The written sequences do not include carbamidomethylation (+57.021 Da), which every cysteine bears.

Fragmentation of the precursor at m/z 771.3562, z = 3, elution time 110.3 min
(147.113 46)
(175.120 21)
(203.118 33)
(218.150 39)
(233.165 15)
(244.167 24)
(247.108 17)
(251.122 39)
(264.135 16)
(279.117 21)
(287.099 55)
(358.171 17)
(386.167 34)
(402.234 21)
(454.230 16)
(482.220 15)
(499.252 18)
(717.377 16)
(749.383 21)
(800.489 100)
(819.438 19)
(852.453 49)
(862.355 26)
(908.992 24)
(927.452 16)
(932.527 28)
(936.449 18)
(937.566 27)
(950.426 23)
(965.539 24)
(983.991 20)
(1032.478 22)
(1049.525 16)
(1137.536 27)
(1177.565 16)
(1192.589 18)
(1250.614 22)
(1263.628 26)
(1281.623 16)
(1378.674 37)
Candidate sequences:
  QYFDFLSAYGAVSQGHCHPK - 60%
Precursor neutral mass: 2311.047 Da
Fragment annotation:
147.113  y1+
244.167  y2+
264.135  a2+
950.426  y8+
1032.478  y9-NH3+
1177.565  y11+

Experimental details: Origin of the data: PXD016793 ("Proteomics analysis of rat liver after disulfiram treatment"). Sampled organism(s): Rattus norvegicus. Sample conditions: strain: Sprague-Dawley; material: liver; treatment: disulfiram; dose: 100 mg/kg body weight; medium: standard diet; time: 12 weeks. Proteins were proteolysed with trypsin. The instrument was Q Exactive, and the fragmentation method was HCD.